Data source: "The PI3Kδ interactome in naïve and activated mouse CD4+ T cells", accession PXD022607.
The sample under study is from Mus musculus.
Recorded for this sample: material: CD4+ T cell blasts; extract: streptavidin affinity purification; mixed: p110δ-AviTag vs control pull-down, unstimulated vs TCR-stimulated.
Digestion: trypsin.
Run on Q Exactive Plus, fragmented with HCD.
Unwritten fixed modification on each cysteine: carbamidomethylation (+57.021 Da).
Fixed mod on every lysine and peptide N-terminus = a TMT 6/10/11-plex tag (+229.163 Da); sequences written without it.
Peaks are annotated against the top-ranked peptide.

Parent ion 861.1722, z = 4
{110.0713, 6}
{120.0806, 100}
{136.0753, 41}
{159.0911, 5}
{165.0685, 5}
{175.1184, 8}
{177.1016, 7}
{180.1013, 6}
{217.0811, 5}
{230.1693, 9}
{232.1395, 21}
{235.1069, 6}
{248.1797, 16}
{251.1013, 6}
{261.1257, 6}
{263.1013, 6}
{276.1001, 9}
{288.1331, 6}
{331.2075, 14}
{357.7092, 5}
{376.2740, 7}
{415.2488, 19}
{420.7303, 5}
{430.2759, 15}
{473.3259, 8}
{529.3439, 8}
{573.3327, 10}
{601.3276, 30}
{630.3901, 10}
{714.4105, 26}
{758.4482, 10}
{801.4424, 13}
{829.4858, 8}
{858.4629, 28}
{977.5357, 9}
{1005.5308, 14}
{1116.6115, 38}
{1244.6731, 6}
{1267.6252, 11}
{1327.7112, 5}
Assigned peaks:
175.1184,y1
232.1395,y2
331.2075,y3
430.2759,y4
529.3439,y5
630.3901,y6
758.4482,y7
829.4858,y8
1116.6115,y10
1244.6731,y11
415.2488,b2
601.3276,b3
714.4105,b4
801.4424,b5
858.4629,b6
1005.5308,b7
1267.6252,b9
1327.7112,y12-CH4SO
573.3327,a3
977.5357,a7
217.0811,SE internal
235.1069,SF internal
261.1257,IM[+15.9949] internal
263.1013,FD internal
276.1001,M[+15.9949]Q internal
288.1331,PW[+3.9949] internal
120.0806,imm. F
136.0753,imm. Y
159.0911,imm. W
230.1693,intact tag
Call: GQWLSGFFDYGSFSEIM[+15.9949]QPW[+3.9949]AQTVVVGR, 0.90
Bond coverage: 17 of 27
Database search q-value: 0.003
Protein's organism: Mus musculus
Precursor neutral mass: 3440.660 Da
Residues whose order the peaks leave open: G1-Q2, F8-D9, Y10-M17, P19-W20